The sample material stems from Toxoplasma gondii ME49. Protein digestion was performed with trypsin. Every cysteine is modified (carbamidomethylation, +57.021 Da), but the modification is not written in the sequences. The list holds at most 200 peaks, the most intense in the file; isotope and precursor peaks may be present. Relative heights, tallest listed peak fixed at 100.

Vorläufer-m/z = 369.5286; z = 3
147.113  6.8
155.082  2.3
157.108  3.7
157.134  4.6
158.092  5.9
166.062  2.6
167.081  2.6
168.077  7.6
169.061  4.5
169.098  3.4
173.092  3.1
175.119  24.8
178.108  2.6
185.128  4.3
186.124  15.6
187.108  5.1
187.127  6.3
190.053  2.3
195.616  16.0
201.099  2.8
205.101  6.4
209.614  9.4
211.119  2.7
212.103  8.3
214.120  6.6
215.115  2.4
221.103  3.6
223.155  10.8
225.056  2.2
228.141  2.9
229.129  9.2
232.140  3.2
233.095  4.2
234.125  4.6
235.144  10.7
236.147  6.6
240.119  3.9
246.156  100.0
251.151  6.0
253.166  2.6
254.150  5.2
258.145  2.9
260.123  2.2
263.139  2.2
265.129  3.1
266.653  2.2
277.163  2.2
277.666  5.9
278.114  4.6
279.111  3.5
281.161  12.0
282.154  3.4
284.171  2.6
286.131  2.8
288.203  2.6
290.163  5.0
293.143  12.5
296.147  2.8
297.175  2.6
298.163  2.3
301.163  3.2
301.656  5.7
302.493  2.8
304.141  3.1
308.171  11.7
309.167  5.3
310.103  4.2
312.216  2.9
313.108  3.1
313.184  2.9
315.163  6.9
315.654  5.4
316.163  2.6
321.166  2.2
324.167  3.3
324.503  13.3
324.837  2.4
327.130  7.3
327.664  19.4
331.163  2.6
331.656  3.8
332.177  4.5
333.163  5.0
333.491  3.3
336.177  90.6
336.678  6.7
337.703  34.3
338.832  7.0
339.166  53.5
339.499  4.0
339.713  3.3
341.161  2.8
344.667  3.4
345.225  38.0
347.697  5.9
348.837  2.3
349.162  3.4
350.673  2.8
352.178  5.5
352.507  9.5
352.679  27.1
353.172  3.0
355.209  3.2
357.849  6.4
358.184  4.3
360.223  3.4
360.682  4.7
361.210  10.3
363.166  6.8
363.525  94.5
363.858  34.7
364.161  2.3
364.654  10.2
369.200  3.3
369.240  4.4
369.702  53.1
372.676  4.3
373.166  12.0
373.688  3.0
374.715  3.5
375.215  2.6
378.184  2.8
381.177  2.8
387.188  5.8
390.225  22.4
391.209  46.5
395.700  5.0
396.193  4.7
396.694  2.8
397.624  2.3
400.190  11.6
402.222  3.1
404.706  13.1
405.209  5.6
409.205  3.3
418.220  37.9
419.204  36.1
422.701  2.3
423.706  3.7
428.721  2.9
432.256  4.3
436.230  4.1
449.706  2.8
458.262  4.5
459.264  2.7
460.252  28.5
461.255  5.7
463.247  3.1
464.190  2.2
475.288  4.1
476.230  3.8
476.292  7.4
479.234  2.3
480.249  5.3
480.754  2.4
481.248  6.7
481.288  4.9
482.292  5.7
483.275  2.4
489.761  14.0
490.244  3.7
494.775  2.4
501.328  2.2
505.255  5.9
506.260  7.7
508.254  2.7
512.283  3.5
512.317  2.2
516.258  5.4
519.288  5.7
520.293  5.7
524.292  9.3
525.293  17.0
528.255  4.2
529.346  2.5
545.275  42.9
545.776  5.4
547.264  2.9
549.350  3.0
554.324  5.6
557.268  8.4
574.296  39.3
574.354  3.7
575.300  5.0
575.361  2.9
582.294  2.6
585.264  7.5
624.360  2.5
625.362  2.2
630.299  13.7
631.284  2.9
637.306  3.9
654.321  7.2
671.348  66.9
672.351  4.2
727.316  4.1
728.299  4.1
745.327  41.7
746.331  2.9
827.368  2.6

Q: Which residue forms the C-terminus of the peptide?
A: Arginine, i.e. R.

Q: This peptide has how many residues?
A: A total of 10 residues.

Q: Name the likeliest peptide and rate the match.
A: {"QGLHPNDVAR": "99%"}

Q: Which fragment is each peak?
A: 175.119 is y(1)+; 246.156 is y(2)+; 345.225 is y(3)+; 460.252 is y(4)+; 574.296 is y(5)+; 671.348 is y(6)+; 336.177 is y(6)++; 404.706 is y(7)++; 489.761 is y(9)++; 436.230 is b(4)+; 324.167 is b(6)++; 157.108 is y(1)-H2O+; 229.129 is y(2)-NH3+; 557.268 is y(5)-NH3+; 654.321 is y(6)-NH3+; 327.664 is y(6)-NH3++; 395.700 is y(7)-H2O++; 396.193 is y(7)-NH3++; 481.248 is y(9)-NH3++; 168.077 is b(2)-H2O+; 169.061 is b(2)-NH3+; 281.161 is b(3)-H2O+; 418.220 is b(4)-H2O+; 419.204 is b(4)-NH3+; 209.614 is b(4)-H2O++; 516.258 is b(5)-NH3+; 630.299 is b(6)-NH3+; 315.163 is b(6)-H2O++; 315.654 is b(6)-NH3++; 745.327 is b(7)-NH3+; 372.676 is b(7)-H2O++; 373.166 is b(7)-NH3++; 422.701 is b(8)-NH3++; 158.092 is a(2)+; 363.525 is precursor-H2O+++; 212.103 is int. PN; 223.155 is int. LH-CO; 251.151 is int. LH; 308.171 is int. GLH; 327.130 is int. PND; 349.162 is int. HPN; 464.190 is int. HPND; 336.678 is y(6)++ 13C; 363.858 is precursor-H2O+++ 13C; 396.694 is y(7)-NH3++ 13C; 405.209 is y(7)++ 13C; 461.255 is y(4)+ 13C; 575.300 is y(5)+ 13C; 672.351 is y(6)+ 13C; 746.331 is b(7)-NH3+ 13C

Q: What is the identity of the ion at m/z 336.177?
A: The peak at m/z 336.177 belongs to y(6)++, i.e. the last 6 residues (PNDVAR), charge 2+.

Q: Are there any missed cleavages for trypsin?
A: Missed cleavages: none.